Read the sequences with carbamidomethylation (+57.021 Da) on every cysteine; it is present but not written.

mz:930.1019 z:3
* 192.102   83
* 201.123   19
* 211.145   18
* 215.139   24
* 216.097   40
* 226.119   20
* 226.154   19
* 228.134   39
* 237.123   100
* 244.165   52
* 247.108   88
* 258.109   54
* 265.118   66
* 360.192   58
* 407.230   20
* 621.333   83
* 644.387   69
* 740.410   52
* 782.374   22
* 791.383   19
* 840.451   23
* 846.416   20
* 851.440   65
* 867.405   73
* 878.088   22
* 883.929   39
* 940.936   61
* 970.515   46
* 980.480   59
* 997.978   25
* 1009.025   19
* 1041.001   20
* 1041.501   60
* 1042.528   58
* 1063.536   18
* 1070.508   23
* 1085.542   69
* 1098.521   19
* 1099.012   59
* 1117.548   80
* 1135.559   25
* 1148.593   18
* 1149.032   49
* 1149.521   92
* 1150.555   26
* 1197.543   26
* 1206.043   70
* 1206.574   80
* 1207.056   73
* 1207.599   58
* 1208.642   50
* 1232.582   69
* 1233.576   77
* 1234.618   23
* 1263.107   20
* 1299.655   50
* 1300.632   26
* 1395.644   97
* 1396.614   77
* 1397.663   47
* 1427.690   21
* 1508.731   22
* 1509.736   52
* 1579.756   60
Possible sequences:
#1 YTLNTDSLDWALYDHLMDFLADR | confident
Formula: C126H182N30O40S; Monoisotopic mass: 2787.2850 Da; Mass error: -0.4 ppm; Explained intensity: 42%; Neutral mass: 2787.284 Da
Fragment ions: a(2)+ = 237.123; b(2)-H2O+ = 247.108; b(2)+ = 265.118; b(3)-H2O+ = 360.192; y(5)+ = 621.333; y(7)+ = 867.405; y(15)++ = 940.936; y(8)+ = 980.480; y(17)++ = 1041.001; y(18)++ = 1098.521; y(9)+ = 1117.548; y(19)++ = 1149.032; b(19)-NH3++ = 1149.521; y(20)-NH3++ = 1197.543; y(20)++ = 1206.043; y(10)+ = 1232.582; y(10)+ M+1 = 1233.576; y(11)+ = 1395.644; y(12)+ = 1508.731; y(13)+ = 1579.756

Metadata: The biological material was derived from Homo sapiens. Recorded for this sample: material: cells; genotype: EGFR Y998A; treatment: EGF; extract: EGFR immunoprecipitate; method: AP-MS, Q Exactive. Precursors were fragmented using HCD.